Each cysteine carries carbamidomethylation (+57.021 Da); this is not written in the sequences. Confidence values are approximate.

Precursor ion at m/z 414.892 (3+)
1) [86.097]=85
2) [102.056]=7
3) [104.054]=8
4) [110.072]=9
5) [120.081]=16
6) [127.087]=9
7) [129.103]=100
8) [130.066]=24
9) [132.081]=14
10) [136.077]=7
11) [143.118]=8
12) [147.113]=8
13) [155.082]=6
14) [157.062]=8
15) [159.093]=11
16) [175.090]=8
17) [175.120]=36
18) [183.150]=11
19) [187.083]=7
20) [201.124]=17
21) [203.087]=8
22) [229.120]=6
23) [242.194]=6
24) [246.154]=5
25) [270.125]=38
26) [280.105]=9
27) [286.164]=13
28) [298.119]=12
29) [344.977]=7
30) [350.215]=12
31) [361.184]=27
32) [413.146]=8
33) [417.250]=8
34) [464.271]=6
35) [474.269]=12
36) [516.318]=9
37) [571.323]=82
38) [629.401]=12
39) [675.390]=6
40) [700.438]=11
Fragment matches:
  175.120 y1 +R
  361.184 y3 +AD
  474.269 y4 +I
  571.323 y5 +P
  286.164 y5++
  350.215 y6++ +K
  464.271 y8++ +DL
  298.119 b2-H2O
  413.146 b3-H2O
  102.056 a1
  201.124 int. DL-CO
  229.120 int. DL
  86.097 L/I immonium
  159.093 W immonium
ID: EWDLKPIADR (0.99)
Chemical formula: C56H87N15O17
Calculated monoisotopic mass: 1241.6404 Da
Explained intensity: 48%
Cleavages seen: 6 of 9
From protein: Delta-1-pyrroline-5-carboxylate dehydrogenase, mitochondrial (ALDH4A1, P30038)
Location: 115-124
Observed mass: 1241.654 Da
Order not shown by the fragments: E1-W2, D3-L4, A8-D9

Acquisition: The sample is from Homo sapiens. Sample details: material: kidney biopsy, formalin-fixed paraffin-embedded; clinical group: focal segmental glomerulosclerosis (children). Digested with trypsin. Acquisition details: instrument Q Exactive HF, fragmentation HCD.